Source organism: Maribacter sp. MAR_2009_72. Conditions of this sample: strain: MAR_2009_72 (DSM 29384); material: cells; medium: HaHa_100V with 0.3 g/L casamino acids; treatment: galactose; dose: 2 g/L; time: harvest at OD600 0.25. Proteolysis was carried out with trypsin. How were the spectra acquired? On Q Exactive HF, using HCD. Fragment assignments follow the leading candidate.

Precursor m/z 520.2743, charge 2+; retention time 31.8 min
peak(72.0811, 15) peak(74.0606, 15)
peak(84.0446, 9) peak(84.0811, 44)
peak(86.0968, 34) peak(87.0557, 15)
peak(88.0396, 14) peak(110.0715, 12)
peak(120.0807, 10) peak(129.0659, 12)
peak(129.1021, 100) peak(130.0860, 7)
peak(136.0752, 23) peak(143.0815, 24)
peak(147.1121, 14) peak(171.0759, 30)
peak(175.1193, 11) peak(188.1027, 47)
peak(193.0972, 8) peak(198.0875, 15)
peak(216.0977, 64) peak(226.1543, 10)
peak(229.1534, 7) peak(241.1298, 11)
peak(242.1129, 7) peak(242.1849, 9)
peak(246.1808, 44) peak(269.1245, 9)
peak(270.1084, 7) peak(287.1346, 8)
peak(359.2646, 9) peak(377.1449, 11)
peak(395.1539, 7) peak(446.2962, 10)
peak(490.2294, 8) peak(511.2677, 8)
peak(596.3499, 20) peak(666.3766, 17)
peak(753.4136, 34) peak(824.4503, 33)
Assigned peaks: 246.1808 y2, 359.2646 y3, 446.2962 y4, 666.3766 y6, 753.4136 y7, 824.4503 y8, 216.0977 b2, 287.1346 b3, 229.1534 y2-NH3, 198.0875 b2-H2O, 269.1245 b3-H2O, 270.1084 b3-NH3, 87.0557 a1, 188.1027 a2, 511.2677 precursor-H2O^2, 242.1849 int(IK), 395.1539 int(SGYS), 72.0811 imm. V, 74.0606 imm. T, 84.0811 imm. K-NH3, 86.0968 imm. L/I, 136.0752 imm. Y
Best match: NTASGYSIKV [high, 99%]
Modifications: none
Elemental formula: C45H74N12O16
Calculated monoisotopic mass: 1038.5346 Da
Precursor error: -0.5 ppm
Backbone bonds with an ion: 6 of 9
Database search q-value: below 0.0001
Neutral mass: 1038.534 Da
Stretches of unproven order: N1-T2, G5-Y6, K9-V10